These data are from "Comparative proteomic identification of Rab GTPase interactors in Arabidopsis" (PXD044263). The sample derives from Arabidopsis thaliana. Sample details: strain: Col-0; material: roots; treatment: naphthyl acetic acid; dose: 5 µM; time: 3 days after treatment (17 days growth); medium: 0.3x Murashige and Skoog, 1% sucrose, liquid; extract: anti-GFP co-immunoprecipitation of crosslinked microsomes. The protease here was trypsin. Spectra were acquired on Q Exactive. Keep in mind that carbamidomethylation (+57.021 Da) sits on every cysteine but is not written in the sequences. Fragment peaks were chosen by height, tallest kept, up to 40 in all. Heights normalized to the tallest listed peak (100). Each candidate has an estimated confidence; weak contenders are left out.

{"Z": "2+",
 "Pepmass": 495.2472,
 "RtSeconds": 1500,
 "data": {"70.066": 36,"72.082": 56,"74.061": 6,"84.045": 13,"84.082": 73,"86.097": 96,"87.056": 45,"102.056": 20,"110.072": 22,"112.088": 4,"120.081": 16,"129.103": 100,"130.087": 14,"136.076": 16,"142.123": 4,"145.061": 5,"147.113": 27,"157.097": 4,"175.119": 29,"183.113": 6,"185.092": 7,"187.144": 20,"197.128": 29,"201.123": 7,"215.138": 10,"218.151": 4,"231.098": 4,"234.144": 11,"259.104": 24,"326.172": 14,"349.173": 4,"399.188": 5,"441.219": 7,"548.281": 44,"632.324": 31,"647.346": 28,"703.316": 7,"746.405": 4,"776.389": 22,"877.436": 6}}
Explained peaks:
| m/z | ion |
|---|---|
| 147.113 | y1 +K |
| 234.144 | y2 +S |
| 349.173 | y3 +D |
| 632.324 | y6 +PSV |
| 145.061 | b2 +SG |
| 259.104 | b3 +N |
| 129.103 | y1-H2O |
| 130.087 | y1-NH3 |
| 399.188 | int. PSVD |
| 70.066 | immonium P |
| 72.082 | immonium V |
| 84.082 | immonium K-NH3 |
| 87.056 | immonium N |
Rank 1: SGNVPSVDSK, high, 99%
Modified residues: none
Chemical formula: C40H68N12O17
Monoisotopic mass: 988.4825 Da
Matched intensity: 49%
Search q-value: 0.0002
Stretches of unproven order: S1-G2, P5-V7